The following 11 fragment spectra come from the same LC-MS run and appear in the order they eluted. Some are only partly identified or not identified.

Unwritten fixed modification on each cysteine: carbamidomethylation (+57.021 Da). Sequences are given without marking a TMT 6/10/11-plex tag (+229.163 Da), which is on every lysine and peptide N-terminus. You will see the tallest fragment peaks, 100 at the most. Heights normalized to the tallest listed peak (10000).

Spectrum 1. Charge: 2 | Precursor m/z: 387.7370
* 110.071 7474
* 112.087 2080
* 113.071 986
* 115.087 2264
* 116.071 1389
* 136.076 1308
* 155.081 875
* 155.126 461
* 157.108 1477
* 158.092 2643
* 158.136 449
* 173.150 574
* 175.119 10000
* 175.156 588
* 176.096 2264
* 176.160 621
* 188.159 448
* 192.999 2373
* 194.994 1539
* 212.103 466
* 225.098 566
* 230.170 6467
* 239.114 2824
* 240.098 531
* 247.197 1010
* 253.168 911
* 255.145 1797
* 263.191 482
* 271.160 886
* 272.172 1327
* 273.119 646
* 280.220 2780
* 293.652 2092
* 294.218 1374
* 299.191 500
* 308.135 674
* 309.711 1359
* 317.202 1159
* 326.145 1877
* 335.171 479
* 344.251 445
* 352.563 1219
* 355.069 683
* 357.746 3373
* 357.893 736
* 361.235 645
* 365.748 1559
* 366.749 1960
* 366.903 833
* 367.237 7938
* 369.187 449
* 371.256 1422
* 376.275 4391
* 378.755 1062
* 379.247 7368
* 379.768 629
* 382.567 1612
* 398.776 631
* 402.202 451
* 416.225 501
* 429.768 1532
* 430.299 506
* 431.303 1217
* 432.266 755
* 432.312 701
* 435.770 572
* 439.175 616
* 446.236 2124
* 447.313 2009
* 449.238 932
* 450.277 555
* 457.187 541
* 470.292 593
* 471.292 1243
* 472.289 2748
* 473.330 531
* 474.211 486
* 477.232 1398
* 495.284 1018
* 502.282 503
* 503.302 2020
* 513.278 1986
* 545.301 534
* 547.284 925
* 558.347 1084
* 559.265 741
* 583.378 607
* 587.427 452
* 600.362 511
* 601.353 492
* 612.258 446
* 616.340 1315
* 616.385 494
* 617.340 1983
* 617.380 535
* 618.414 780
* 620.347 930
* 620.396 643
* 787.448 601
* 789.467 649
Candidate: no confident match

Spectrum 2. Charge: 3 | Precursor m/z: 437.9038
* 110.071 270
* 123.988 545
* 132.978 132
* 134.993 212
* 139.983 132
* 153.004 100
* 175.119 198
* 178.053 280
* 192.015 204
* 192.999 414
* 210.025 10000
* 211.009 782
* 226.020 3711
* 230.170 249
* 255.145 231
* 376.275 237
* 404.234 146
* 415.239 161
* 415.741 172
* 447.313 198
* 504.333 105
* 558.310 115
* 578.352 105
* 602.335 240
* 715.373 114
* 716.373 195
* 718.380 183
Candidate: no reliable match

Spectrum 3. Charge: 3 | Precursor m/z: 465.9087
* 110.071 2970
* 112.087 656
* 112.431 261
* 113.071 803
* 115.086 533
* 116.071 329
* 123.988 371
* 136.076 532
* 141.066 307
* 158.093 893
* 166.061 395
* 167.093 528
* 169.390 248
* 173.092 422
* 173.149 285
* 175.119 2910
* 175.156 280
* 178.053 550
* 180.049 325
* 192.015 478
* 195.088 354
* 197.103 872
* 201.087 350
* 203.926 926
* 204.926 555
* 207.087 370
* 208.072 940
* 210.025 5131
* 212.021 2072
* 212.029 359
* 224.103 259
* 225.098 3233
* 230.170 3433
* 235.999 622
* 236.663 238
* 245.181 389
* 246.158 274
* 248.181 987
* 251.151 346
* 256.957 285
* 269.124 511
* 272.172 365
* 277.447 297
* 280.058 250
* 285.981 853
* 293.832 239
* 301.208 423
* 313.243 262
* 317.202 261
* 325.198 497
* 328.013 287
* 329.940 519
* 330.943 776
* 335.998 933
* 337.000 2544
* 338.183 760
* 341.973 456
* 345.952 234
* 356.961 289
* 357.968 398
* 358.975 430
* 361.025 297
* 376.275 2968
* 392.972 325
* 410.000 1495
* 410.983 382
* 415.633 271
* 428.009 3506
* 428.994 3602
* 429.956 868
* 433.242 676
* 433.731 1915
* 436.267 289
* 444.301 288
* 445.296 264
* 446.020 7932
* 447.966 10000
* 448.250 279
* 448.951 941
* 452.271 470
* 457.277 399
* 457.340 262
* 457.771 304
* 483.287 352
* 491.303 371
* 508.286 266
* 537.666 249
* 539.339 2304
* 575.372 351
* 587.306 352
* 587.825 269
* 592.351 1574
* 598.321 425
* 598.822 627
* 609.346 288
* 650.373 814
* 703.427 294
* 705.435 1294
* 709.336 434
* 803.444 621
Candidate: none found

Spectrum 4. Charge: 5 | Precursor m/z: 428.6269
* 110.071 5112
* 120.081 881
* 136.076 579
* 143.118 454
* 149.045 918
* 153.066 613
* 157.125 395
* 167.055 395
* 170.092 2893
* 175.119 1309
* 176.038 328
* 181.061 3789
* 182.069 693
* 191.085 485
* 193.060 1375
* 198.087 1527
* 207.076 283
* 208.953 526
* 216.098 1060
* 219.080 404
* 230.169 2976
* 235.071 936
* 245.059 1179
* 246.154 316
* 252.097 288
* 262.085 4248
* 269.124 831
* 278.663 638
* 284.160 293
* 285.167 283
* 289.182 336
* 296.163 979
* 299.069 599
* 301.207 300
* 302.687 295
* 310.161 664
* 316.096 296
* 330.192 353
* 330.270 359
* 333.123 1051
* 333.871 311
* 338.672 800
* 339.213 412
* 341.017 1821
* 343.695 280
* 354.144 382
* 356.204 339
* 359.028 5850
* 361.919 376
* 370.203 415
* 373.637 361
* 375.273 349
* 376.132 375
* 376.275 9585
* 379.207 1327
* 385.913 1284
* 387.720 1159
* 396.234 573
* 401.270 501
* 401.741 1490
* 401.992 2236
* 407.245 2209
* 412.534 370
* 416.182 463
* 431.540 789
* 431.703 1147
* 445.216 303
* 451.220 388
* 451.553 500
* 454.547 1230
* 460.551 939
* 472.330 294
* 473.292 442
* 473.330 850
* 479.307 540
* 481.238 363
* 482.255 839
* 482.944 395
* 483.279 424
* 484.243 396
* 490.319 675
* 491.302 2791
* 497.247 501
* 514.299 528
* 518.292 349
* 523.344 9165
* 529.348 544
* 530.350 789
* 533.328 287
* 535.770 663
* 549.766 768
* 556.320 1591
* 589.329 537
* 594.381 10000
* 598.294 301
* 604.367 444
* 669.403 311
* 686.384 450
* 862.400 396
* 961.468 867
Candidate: unidentified

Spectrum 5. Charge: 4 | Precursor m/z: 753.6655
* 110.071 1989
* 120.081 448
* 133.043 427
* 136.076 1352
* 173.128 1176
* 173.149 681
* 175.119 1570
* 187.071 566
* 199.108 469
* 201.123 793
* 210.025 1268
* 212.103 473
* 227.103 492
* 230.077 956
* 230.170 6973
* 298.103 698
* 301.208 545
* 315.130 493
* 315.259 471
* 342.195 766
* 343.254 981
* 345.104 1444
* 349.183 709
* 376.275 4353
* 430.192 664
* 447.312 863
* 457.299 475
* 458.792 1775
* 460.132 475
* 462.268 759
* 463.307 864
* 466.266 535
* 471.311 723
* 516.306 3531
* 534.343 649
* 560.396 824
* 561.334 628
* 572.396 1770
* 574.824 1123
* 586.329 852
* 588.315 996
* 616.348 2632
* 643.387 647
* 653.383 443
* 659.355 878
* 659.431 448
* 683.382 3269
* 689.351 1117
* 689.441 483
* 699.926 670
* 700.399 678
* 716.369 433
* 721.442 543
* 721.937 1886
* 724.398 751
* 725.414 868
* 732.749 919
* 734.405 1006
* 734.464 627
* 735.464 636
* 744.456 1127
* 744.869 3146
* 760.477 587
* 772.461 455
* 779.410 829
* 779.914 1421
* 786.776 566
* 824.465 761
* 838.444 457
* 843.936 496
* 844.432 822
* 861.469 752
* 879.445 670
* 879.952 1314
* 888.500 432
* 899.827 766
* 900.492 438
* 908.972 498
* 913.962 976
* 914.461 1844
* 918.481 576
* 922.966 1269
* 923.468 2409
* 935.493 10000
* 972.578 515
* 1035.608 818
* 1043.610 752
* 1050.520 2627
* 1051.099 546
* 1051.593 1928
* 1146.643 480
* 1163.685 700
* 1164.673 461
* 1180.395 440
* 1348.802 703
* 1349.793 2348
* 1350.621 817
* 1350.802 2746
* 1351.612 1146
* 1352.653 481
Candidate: no peptide assigned

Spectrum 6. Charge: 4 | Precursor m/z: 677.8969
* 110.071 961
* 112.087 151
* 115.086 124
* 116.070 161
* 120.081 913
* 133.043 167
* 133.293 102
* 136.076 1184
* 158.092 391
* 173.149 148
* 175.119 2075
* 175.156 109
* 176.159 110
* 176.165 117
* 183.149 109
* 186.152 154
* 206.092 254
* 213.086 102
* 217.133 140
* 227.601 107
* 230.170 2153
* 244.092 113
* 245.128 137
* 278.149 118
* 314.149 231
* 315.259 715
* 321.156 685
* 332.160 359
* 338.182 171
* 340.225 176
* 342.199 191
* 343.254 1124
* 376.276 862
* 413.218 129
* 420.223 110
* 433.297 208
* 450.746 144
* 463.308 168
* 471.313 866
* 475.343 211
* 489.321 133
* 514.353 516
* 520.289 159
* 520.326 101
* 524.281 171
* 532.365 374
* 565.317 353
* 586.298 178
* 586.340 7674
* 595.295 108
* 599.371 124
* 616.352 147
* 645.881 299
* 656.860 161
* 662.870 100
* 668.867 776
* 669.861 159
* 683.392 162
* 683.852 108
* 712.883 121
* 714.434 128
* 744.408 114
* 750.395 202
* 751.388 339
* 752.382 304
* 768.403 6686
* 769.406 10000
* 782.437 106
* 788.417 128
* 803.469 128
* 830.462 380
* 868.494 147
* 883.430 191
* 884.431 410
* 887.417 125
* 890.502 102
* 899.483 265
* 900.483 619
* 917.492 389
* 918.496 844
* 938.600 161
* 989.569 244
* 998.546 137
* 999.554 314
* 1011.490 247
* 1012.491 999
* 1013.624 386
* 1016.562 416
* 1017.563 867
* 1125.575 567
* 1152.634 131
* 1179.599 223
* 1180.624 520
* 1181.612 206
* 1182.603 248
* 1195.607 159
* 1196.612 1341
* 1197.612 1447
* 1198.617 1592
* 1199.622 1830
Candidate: LENPESSNVILEQKHRK (likely)
Fragment assignments: H immonium (110.071); R-NH3 immonium (112.087); intact tag (230.170); a1 (315.259); b1 (343.254); y1 (376.276); b3 (586.340); b4 (683.392)
Probable second peptide in the scan: LQDPFSVYR/2 at m/z 677.37, with y1 (175.119); y2 (338.182); b2 (471.313); y4 (524.281); y6 (768.403); b5 (830.462); y7 (883.430); b6 (917.492); y8 (1011.490); b7 (1016.562)

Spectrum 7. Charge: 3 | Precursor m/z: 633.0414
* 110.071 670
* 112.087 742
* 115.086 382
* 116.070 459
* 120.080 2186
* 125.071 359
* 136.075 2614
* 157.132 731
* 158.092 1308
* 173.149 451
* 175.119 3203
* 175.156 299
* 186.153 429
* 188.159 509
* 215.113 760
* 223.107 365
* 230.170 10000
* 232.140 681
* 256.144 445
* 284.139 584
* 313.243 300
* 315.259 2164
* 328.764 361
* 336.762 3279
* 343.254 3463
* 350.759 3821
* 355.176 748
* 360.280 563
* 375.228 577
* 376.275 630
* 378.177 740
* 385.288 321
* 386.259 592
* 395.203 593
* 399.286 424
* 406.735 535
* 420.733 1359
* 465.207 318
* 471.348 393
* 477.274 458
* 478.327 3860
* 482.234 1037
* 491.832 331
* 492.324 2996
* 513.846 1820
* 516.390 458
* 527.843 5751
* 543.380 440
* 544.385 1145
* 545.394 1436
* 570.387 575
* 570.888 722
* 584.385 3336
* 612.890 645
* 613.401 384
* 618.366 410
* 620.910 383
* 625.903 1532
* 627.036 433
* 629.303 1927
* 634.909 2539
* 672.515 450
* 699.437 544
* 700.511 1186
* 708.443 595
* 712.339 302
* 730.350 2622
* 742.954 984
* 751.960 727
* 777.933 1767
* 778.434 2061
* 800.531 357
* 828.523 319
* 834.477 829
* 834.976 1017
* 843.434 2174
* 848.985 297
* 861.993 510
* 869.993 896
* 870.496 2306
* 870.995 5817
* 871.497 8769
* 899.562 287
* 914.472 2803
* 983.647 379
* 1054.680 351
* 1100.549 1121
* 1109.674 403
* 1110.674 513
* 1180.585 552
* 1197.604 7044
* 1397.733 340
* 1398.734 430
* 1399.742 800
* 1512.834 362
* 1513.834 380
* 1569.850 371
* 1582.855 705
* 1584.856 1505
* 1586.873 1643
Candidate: unidentified

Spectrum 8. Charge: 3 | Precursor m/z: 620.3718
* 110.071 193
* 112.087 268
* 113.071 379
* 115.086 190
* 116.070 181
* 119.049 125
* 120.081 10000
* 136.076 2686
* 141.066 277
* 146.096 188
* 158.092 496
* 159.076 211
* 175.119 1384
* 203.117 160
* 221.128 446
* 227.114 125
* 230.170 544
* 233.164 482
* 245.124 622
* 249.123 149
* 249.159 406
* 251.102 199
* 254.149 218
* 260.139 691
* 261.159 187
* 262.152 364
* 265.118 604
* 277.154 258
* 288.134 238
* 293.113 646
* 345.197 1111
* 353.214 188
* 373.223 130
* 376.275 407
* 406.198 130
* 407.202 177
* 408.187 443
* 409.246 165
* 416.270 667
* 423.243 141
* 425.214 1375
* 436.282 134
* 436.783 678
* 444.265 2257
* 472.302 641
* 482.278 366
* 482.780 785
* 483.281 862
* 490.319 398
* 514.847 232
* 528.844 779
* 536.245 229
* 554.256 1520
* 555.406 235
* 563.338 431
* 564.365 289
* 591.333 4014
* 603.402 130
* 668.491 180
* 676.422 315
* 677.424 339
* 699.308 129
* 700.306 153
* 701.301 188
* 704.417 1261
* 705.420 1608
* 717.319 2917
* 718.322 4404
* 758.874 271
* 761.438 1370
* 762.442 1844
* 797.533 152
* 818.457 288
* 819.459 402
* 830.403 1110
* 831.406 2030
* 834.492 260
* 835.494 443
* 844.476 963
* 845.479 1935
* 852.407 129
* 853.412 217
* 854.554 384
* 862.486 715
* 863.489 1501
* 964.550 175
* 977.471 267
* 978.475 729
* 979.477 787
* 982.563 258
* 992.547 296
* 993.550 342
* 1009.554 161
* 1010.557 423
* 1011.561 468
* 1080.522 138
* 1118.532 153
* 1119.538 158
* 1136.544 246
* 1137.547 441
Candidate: LVLLEGLECINK (possible)
Fragment assignments: intact tag (230.170); y1 (376.275); y2 (490.319); b3 (555.406); y3 (603.402); b4 (668.491); b5 (797.533); b6 (854.554)

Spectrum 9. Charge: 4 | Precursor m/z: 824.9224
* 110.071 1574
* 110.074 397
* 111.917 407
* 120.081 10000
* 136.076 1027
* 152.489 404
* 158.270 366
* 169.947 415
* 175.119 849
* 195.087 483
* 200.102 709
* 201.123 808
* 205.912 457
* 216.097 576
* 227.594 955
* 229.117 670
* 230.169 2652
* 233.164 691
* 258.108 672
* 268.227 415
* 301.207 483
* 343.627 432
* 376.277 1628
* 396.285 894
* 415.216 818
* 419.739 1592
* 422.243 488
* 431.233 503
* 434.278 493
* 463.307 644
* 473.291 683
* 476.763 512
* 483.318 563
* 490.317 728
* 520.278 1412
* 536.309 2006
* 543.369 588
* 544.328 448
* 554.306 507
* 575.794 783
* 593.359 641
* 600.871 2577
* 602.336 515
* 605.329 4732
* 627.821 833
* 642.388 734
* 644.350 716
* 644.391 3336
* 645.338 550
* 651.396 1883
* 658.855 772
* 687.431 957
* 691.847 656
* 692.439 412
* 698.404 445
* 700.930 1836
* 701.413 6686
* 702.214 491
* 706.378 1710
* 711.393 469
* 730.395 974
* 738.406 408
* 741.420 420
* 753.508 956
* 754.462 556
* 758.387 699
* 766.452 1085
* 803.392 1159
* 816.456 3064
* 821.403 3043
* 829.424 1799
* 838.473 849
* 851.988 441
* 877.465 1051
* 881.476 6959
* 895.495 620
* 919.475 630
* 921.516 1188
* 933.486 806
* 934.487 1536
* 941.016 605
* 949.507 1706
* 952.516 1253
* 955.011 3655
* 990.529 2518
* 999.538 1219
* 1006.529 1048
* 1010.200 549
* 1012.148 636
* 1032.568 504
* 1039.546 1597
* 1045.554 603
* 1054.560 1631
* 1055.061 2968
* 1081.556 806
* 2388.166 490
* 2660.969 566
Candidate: no confident match

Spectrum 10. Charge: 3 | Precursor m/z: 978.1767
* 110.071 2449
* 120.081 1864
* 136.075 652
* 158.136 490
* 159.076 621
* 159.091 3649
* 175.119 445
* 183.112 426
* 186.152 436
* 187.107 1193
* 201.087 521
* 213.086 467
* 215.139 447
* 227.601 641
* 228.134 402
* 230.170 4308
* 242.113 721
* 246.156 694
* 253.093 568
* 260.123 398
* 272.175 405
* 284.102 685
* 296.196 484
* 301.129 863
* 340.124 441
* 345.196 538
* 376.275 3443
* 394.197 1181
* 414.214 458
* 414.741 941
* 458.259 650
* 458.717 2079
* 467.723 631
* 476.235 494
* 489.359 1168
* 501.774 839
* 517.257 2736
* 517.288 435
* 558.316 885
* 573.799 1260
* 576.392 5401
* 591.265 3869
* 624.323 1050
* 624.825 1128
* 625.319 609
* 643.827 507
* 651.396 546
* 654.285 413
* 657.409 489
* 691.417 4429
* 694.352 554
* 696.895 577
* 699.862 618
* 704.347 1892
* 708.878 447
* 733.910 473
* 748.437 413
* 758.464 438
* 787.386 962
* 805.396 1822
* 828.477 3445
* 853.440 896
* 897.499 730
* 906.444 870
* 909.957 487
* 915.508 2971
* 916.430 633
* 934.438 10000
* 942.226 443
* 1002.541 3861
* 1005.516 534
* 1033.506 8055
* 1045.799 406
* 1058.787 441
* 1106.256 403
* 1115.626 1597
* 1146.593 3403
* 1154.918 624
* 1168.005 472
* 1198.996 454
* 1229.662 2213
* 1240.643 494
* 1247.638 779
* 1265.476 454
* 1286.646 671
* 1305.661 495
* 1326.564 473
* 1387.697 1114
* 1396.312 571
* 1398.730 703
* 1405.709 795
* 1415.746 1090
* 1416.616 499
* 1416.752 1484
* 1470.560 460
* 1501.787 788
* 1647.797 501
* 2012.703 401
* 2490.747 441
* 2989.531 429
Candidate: unidentified

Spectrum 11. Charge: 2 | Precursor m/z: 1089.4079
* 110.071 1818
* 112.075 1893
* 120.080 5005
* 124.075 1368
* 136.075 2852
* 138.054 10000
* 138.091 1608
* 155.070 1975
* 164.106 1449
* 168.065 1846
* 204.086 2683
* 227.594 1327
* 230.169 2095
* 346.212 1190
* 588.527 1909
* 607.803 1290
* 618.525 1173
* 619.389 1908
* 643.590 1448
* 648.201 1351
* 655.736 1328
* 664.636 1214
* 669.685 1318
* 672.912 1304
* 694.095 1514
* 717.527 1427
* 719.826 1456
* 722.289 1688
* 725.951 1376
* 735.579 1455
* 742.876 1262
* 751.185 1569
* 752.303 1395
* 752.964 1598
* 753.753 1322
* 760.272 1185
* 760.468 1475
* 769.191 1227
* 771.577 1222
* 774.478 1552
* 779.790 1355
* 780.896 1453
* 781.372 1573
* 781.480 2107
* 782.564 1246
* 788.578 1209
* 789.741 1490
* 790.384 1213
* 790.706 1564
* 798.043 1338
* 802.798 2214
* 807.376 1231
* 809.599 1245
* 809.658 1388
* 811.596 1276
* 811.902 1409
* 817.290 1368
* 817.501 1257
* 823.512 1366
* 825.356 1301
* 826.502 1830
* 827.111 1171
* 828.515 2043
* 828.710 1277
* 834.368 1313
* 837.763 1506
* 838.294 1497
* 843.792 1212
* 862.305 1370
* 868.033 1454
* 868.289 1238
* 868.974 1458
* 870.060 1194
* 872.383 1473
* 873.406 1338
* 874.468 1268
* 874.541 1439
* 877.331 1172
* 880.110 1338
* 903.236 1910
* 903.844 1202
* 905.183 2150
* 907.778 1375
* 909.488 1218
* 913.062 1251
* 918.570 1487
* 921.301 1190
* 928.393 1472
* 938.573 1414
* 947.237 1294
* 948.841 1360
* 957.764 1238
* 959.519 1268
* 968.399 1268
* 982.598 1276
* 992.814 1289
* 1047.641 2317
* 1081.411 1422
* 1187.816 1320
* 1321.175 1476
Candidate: no confident match

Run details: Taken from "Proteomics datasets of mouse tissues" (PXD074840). The analysed material came from Mus musculus. Sample details: strain: C57BL/6N; sex: male and female mixed in TMT set. Proteins were digested with trypsin. Data were collected with HCD fragmentation on Orbitrap Exploris 240.